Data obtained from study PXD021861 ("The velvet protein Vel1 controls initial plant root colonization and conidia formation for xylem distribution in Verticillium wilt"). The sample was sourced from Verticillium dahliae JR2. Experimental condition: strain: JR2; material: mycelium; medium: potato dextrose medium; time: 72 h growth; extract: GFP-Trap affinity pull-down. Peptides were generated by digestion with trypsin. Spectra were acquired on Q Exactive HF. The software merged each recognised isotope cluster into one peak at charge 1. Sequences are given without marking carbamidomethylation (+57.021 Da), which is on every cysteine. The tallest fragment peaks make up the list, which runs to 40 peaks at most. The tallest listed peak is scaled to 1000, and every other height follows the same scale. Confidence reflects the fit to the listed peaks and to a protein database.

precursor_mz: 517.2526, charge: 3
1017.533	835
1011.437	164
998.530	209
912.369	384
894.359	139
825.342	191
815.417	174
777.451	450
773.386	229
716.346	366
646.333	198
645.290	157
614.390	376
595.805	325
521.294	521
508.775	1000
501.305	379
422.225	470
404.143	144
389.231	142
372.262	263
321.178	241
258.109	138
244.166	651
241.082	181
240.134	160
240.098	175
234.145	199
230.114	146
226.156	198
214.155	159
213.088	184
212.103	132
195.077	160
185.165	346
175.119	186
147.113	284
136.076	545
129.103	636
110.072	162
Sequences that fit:
1) EETPRDDSVVTSSK | 90%
PTMs: none; Chemical formula: C62H104N18O28; Monoisotopic mass: 1548.7267 Da; Precursor error: +5.9 ppm; Intensity explained: 32%; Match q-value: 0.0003; Measured neutral mass: 1548.736 Da; Residues whose order the peaks leave open: P4-V9
Peaks accounted for:
y(1)	147.113
y(2)	234.145
y(3)	321.178
y(4)	422.225
y(5)	521.294
y(11)++	595.805
y(12)++	646.333
y(1)-H2O	129.103
b(2)-H2O	241.082
b(7)-H2O	825.342
b(8)-H2O	912.369
b(9)-H2O	1011.437